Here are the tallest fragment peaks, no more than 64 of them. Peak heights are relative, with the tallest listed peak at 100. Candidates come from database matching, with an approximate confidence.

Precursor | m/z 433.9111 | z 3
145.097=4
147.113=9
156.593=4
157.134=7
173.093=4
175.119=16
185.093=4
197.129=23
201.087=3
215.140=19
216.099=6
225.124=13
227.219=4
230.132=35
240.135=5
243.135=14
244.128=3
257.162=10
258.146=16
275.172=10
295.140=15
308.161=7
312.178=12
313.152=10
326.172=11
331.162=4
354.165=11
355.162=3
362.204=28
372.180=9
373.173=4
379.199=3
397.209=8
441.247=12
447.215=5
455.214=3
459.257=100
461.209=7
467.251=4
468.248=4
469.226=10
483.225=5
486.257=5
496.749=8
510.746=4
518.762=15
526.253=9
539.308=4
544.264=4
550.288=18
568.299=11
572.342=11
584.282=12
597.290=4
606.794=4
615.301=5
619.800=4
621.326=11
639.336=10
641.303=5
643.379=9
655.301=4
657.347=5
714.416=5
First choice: EIELTAALPSQK (confidence 0.99)
Elemental formula: C57H98N14O20 | Calculated mass: 1298.7082 Da
Marked peaks:
145.097=4 unassigned
147.113=9 y1
156.593=4 unassigned
157.134=7 unassigned
173.093=4 y3-NH3(2+)
175.119=16 unassigned
185.093=4 internal PS
197.129=23 unassigned
201.087=3 unassigned
215.140=19 a2
216.099=6 internal SQ
225.124=13 b2-H2O
227.219=4 unassigned
230.132=35 y4(2+)
240.135=5 unassigned
243.135=14 b2
244.128=3 internal TAA
257.162=10 y2-H2O
258.146=16 y2-NH3
275.172=10 y2
295.140=15 internal PSQ-H2O
308.161=7 unassigned
312.178=12 unassigned
313.152=10 internal PSQ
326.172=11 unassigned
331.162=4 unassigned
354.165=11 b3-H2O
355.162=3 unassigned
362.204=28 y3
372.180=9 b3
373.173=4 unassigned
379.199=3 unassigned
397.209=8 unassigned
441.247=12 y4-H2O
447.215=5 unassigned
455.214=3 unassigned
459.257=100 y4
461.209=7 unassigned
467.251=4 b4-H2O
468.248=4 unassigned
469.226=10 unassigned
483.225=5 unassigned
486.257=5 unassigned
496.749=8 unassigned
510.746=4 unassigned
518.762=15 unassigned
526.253=9 unassigned
539.308=4 unassigned
544.264=4 unassigned
550.288=18 unassigned
568.299=11 b5-H2O
572.342=11 y5
584.282=12 unassigned
597.290=4 unassigned
606.794=4 unassigned
615.301=5 unassigned
619.800=4 unassigned
621.326=11 unassigned
639.336=10 b6-H2O
641.303=5 unassigned
643.379=9 y6
655.301=4 unassigned
657.347=5 b6
714.416=5 y7

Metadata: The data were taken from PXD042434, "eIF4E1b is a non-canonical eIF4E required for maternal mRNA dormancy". Species: Danio rerio. The protein sample was treated with trypsin for digestion. The technique used to fragment the peptides was HCD.